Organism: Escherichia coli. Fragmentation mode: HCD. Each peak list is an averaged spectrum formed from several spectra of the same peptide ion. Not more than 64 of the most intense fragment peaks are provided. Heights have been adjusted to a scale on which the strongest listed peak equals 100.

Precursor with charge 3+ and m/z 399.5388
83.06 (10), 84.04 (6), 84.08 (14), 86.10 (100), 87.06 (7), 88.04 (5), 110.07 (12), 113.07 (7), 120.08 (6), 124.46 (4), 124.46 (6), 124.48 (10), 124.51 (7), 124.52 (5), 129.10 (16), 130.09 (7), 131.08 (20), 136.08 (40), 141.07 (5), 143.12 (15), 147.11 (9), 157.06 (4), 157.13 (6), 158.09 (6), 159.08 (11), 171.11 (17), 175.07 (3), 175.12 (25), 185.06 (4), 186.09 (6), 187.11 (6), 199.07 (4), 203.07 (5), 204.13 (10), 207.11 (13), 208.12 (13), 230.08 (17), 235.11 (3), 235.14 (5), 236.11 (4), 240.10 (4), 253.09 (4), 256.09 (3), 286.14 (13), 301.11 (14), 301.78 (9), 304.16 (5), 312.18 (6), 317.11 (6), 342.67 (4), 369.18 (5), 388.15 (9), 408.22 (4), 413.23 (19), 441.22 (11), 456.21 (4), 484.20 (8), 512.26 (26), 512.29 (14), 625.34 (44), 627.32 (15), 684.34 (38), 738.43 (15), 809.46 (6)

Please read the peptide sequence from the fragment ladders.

The precursor at m/z 399.5388, charge 3+, has a neutral mass of 1195.595 Da.

With water plus a proton (19.018) as the starting point, the y ladder from the C-terminus reads:
y1 175.12: +156.10 = R
y2 304.16: +129.04 = E
y3 441.22: +137.06 = H
y4 512.26: +71.04 = A
y5 625.34: +113.08 = L/I
y6 738.43: +113.09 = L/I
y7 809.46: +71.03 = A
From the last y ion to the whole peptide (MH+): 387.14 = residues left unassigned

Stepping through the b ions from the N-terminus, beginning from a proton (1.007):
b2 159.08: +158.07 = maybe A + S, or G + T; order not shown
b4 388.15: +229.07 = maybe D + N; order not shown

Result: {158.07}{229.07}ALLAHER, incomplete where a mass is shown. Each L may be isoleucine.

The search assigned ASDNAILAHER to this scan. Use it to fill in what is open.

Gap 158.07 -> AS (158.069)
Gap 229.07 -> DN (229.070)
Calculated mass 1195.595 Da; observed 1195.595 Da.

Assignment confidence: 0.99
Peak assignments: 175.12: y1, 304.16: y2, 441.22: y3, 512.26: y4, 625.34: y5, 738.43: y6, 809.46: y7, 159.08: b2, 388.15: b4, 158.09: y1-NH3, 141.07: b2-H2O, 256.09: b3-H2O, 131.08: a2, 301.11: int DNA, 317.11: int SDN, 84.04: Imm-E-H2O, 86.10: Imm-L/I, 87.06: Imm-N, 88.04: Imm-D, 110.07: Imm-H